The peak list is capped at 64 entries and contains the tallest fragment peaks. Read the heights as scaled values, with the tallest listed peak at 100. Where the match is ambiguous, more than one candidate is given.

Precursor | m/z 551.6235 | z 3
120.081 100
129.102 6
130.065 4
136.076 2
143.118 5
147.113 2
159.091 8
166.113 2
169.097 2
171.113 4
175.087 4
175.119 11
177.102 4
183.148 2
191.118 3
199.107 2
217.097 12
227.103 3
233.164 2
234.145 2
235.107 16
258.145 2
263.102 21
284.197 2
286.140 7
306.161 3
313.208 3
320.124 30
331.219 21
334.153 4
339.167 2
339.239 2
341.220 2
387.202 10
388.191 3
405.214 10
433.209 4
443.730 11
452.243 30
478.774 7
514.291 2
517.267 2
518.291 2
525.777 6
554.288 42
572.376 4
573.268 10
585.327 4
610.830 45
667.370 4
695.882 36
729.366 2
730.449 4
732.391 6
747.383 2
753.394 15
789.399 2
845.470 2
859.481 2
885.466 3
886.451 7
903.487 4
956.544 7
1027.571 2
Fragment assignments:
175.119 → y1
331.219 → y2
166.113 → y2^2+
903.487 → y8
452.243 → y8^2+
525.777 → y9^2+
554.288 → y10^2+
610.830 → y11^2+
667.370 → y12^2+
695.882 → y13^2+
753.394 → y14^2+
263.102 → b2
320.124 → b3
433.209 → b4
313.208 → y2-H2O
789.399 → y7-NH3
885.466 → y8-H2O
443.730 → y8-NH3^2+
517.267 → y9-NH3^2+
886.451 → b9-H2O
235.107 → a2
405.214 → a4
143.118 → int(GL-CO)
171.113 → int(GL)
284.197 → int(GLL)
286.140 → int(DGL)
341.220 → int(GLLG)
573.268 → int(PGGFVD)
120.081 → imm(F)
Plausible peptides:
#1 FDGLLGFPGGFVDRR, probability 0.99
Modified residues: none; Chemical formula: C77H113N21O20; Cleavages seen: 9 of 14; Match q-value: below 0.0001; Source protein: Tudor-interacting repair regulator protein (NUDT16L1, Q9BRJ7); Location: 56-70; Species: Homo sapiens; Measured neutral mass: 1651.849 Da
Probably co-isolated: KEDLVFIFWAPESAPLKSK, charge 4, m/z 552.05; its peaks: y1 147.113, y2 234.145, b2 258.145, y5 572.376, b5 585.327, y7 730.449, b6 732.391, b7 845.470, y8 859.481, y9 956.544, y10 1027.571

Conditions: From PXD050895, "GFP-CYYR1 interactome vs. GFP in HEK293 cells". The sample was prepared from Homo sapiens. The study asks which proteins interact with the previously uncharacterised protein CYYR1. HEK293 cells were transfected with GFP-CYYR1 or GFP alone, and lysates were purified on GFP-Trap resin and compared by label-free quantitative proteomics, with five biological replicates per condition. The sample: strain: HEK293; material: cell lysate; extract: GFP-Trap affinity pull-down. Digestion enzyme: trypsin. Note that the data were acquired on Q Exactive HF-X with HCD fragmentation.